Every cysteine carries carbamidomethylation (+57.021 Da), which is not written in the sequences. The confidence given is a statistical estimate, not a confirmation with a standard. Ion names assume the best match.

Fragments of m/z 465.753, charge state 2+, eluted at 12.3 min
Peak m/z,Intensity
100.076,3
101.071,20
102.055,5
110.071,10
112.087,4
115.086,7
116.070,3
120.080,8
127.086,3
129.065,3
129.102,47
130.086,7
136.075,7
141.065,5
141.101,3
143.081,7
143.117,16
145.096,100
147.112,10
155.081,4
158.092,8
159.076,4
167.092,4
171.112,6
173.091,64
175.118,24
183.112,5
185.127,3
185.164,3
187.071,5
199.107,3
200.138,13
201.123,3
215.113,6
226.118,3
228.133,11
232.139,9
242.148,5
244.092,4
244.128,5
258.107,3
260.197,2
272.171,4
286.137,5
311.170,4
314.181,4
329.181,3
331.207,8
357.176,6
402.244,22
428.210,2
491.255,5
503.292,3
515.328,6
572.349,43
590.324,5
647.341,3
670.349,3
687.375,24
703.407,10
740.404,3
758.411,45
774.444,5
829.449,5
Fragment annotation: 112.087 is imm. R-NH3; 115.086 is AA-CO internal; 143.081 is AA internal; 143.117 is GL-CO internal; 145.096 is a2; 155.081 is b2-H2O; 158.092 is y1-NH3; 159.076 is AD-CO internal; 171.112 is GL internal; 173.091 is b2; 175.118 is y1; 185.127 is LA internal; 187.071 is AD internal; 215.113 is y2-NH3; 226.118 is b3-H2O; 228.133 is AVG internal; 232.139 is y2; 242.148 is GLA internal; 244.092 is ADG internal; 244.128 is b3; 258.107 is AAD internal; 286.137 is DGL internal; 314.181 is y3-NH3; 331.207 is y3; 357.176 is ADGL internal; 402.244 is y4; 515.328 is y5; 572.349 is y6; 670.349 is y7-NH3; 687.375 is y7; 740.404 is y8-H2O; 758.411 is y8; 829.449 is y9
Peptide candidates: {"TAADGLAVGR": 0.99}
Monoisotopic mass: 929.4930 Da
Explained intensity: 69%
Cleavages seen: 9 of 9
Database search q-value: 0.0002

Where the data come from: The sample was digested using trypsin. Instrument and fragmentation method: Q Exactive HF, HCD.